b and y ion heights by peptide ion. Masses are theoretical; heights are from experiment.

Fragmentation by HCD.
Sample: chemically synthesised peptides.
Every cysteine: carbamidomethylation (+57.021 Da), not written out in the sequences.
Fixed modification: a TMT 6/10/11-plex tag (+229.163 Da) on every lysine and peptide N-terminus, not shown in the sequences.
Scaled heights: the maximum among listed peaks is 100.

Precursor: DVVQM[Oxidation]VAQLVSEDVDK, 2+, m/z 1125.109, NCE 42
345.20 = 100% = b1
376.28 = 86% = y1
444.27 = 75% = b2
491.30 = 19% = y2
543.33 = 56% = b3
590.37 = 28% = y3
671.39 = 50% = b4
705.40 = 11% = y4
818.43 = 8% = b5
834.44 = 6% = y5
917.50 = 3% = b6
921.47 = 16% = y6
1020.54 = 6% = y7
1116.59 = 2% = b8
1133.63 = 4% = y8
1261.68 = 1% = y9
1332.72 = 2% = y10

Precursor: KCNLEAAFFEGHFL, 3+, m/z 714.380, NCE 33
279.17 = 12% = y2
294.22 = 1% = b1^2
374.23 = 2% = b2^2
416.23 = 11% = y3
431.25 = 7% = b3^2
473.25 = 6% = y4
487.80 = 6% = b4^2
552.32 = 23% = b5^2
584.28 = 1% = y10^2
587.43 = 2% = b1
587.84 = 24% = b6^2
602.29 = 2% = y5
623.35 = 67% = b7^2
696.89 = 84% = b8^2
749.36 = 2% = y6
770.42 = 36% = b9^2
834.94 = 43% = b10^2
863.46 = 100% = b11^2
896.43 = 1% = y7
931.98 = 2% = b12^2
1038.50 = 1% = y9
1103.63 = 1% = b5
1174.67 = 2% = b6
1245.70 = 3% = b7
1392.77 = 1% = b8

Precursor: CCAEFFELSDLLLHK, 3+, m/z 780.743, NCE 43
257.17 = 45% = y2^2
313.71 = 10% = y3^2
370.26 = 2% = y4^2
376.28 = 100% = y1
390.20 = 13% = b1
426.80 = 1% = y5^2
513.33 = 95% = y2
550.23 = 15% = b2
621.27 = 21% = b3
626.42 = 36% = y3
739.50 = 14% = y4
750.31 = 91% = b4
852.59 = 4% = y5
897.38 = 69% = b5
967.61 = 3% = y6
1044.45 = 18% = b6
1054.65 = 4% = y7
1173.49 = 27% = b7
1286.57 = 2% = b8
1488.63 = 3% = b10

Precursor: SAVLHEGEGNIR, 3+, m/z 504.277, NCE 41
175.12 = 23% = y1
288.20 = 3% = y2
317.20 = 10% = b1
369.23 = 6% = b5^2
388.24 = 56% = b2
402.25 = 2% = y3
433.75 = 3% = b6^2
456.22 = 6% = y8^2
459.27 = 12% = y4
462.26 = 3% = b7^2
487.31 = 100% = b3
588.31 = 3% = y5
600.39 = 61% = b4
645.33 = 41% = y6
737.45 = 1% = b5
774.37 = 38% = y7
911.43 = 8% = y8
1024.52 = 1% = y9

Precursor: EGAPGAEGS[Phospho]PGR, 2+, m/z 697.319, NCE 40
175.12 = 46% = y1
232.14 = 3% = y2
329.19 = 100% = y3
359.21 = 39% = b1
416.23 = 28% = b2
487.27 = 76% = b3
641.35 = 17% = b5
712.38 = 23% = b6
841.43 = 30% = b7
898.45 = 10% = b8

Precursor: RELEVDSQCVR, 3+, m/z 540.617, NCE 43
175.12 = 93% = y1
193.64 = 28% = b1^2
258.16 = 44% = b2^2
274.19 = 19% = y2
314.70 = 14% = b3^2
379.22 = 78% = b4^2
386.27 = 6% = b1
428.76 = 13% = b5^2
434.22 = 28% = y3
486.27 = 100% = b6^2
515.31 = 5% = b2
529.79 = 24% = b7^2
562.28 = 14% = y4
593.82 = 18% = b8^2
649.31 = 60% = y5
673.83 = 3% = b9^2
723.37 = 3% = b10^2
757.44 = 8% = b4
764.34 = 33% = y6
856.51 = 2% = b5
863.40 = 11% = y7
971.54 = 5% = b6
992.45 = 4% = y8
1058.57 = 2% = b7
1105.53 = 2% = y9
1234.57 = 1% = y10

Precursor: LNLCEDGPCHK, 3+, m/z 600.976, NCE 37
257.17 = 41% = y2^2
337.19 = 20% = y3^2
343.25 = 18% = b1
376.28 = 100% = y1
385.71 = 35% = y4^2
414.22 = 86% = y5^2
457.30 = 49% = b2
471.74 = 10% = y6^2
513.33 = 92% = y2
536.26 = 2% = y7^2
570.38 = 51% = b3
616.27 = 4% = y8^2
672.82 = 2% = y9^2
673.37 = 40% = y3
729.84 = 4% = y10^2
730.41 = 27% = b4
770.42 = 16% = y4
827.44 = 19% = y5
859.45 = 18% = b5
942.47 = 8% = y6
974.48 = 64% = b6
1031.50 = 37% = b7
1071.51 = 4% = y7
1231.54 = 3% = y8
1288.59 = 5% = b9

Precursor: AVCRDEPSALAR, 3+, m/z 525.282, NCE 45
175.12 = 100% = y1
246.16 = 14% = y2
301.21 = 47% = b1
307.68 = 3% = y6^2
358.71 = 8% = b4^2
359.24 = 8% = y3
400.28 = 51% = b2
416.22 = 32% = b5^2
430.28 = 14% = y4
480.74 = 26% = b6^2
507.77 = 2% = y9^2
517.31 = 28% = y5
529.27 = 5% = b7^2
560.31 = 16% = b3
572.78 = 26% = b8^2
587.79 = 2% = y10^2
608.30 = 13% = b9^2
614.36 = 69% = y6
637.32 = 2% = y11^2
664.85 = 3% = b10^2
700.36 = 4% = b11^2
743.40 = 17% = y7
858.43 = 12% = y8
960.48 = 2% = b6
1144.56 = 4% = b8
1215.60 = 3% = b9

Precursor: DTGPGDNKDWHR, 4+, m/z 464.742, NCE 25
156.59 = 2% = y2^2
175.12 = 11% = y1
249.63 = 10% = y3^2
307.15 = 3% = y4^2
312.18 = 9% = y2
345.20 = 4% = b1
362.20 = 10% = y6^3
400.54 = 4% = y7^3
446.24 = 18% = b2
451.90 = 56% = y9^3
470.91 = 4% = y10^3
485.77 = 10% = y5^2
498.26 = 11% = y3
503.27 = 100% = b3
504.59 = 2% = y11^3
542.80 = 21% = y6^2
561.28 = 2% = b11^3
600.32 = 28% = b4
613.28 = 15% = y4
622.34 = 4% = b8^2
628.82 = 78% = y8^2
657.34 = 7% = b5
677.35 = 26% = y9^2
679.85 = 17% = b9^2
772.37 = 13% = b6
772.89 = 2% = b10^2

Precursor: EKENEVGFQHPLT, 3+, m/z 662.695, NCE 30
233.15 = 3% = y2
330.20 = 33% = y3
423.26 = 2% = b3^2
467.26 = 3% = y4
480.28 = 1% = b4^2
544.80 = 8% = b5^2
594.34 = 10% = b6^2
622.85 = 14% = b7^2
696.38 = 21% = b8^2
760.41 = 100% = b9^2
799.41 = 1% = y7
814.44 = 3% = y12^2
828.94 = 56% = b10^2
1088.60 = 1% = b5
1187.67 = 1% = b6
1244.69 = 1% = b7
1391.76 = 3% = b8
1519.82 = 9% = b9